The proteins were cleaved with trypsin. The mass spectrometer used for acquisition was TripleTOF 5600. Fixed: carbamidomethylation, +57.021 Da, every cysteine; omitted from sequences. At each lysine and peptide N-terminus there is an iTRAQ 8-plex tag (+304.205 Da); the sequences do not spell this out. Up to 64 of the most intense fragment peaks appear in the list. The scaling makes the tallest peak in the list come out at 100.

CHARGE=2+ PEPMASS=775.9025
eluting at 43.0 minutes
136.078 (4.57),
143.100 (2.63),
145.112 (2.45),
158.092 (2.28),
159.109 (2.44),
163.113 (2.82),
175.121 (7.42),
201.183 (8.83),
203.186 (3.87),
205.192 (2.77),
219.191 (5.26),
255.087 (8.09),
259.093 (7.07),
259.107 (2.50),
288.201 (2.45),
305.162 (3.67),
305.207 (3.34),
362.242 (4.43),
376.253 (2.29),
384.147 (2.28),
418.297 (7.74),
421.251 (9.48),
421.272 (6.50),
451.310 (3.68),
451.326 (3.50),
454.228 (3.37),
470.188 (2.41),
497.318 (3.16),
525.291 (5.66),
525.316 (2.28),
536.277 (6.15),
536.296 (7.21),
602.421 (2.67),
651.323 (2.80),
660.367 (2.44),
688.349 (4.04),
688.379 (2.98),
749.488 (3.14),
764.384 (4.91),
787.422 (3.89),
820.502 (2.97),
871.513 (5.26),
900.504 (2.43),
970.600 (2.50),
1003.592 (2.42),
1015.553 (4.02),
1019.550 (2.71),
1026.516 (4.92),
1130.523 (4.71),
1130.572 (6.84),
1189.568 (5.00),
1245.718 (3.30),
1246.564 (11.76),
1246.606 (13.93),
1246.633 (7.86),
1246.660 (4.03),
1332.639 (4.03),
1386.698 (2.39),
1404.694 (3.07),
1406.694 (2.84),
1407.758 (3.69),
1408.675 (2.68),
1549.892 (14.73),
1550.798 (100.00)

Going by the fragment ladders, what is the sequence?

Precursor: m/z 775.9025; charge: 2+; neutral mass: 1549.790 Da.

Beginning at water plus a proton (19.018), read the y ions from the C-terminus:
y1 175.121: +156.103 = R
y3 421.251: +246.130 = possibly F + V (order not shown)
y4 536.277: +115.026 = D
y6 764.384: +228.107 = possibly D + L/I, or E + V, or M + P (order not shown)
y8 1026.516: +262.132 = possibly V + Y (order not shown)
y9 1189.568: +163.052 = Y
Beyond the last y ion, up to the whole peptide (MH+): 361.23 = G with the terminal +304.21

b fragments, read from the N-terminus, starting with one proton (1.007):
b2 525.291: +524.284 = possibly G + Y, after taking off the terminal +304.21 (order not shown)
b3 688.349: +163.058 = Y
b4 787.422: +99.073 = V
b5 900.504: +113.082 = L/I
b7 1130.572: +230.068 = perhaps D + D
The last b ion falls 402.22 short of MH+ minus water, which corresponds to residues not identified by this step

Across the two ladders, b 900.504 to the complement of y 536.277: 115.02 = perhaps D

These singly charged ions give only part of the sequence: GYYVL[gap 115.02]D[gap 246.130]R. L is written for L/I.

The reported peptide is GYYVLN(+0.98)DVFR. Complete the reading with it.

115.02 = N(+0.98) (calculated 115.027)
246.130 = VF (calculated 246.137)
The peptide's calculated mass is 1549.808 Da.

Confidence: 99%
What each peak is: 158.09 (y1-NH3); 175.12 (y1); 305.16 (y2-NH3); 305.21 (cleaved tag); 421.25 (y3); 525.29 (b2); 536.28 (y4); 660.37 (a3); 688.35 (b3); 764.38 (y6); 787.42 (b4); 900.50 (b5); 1026.52 (y8); 1130.57 (b7); 1189.57 (y9); 1550.80 (parent)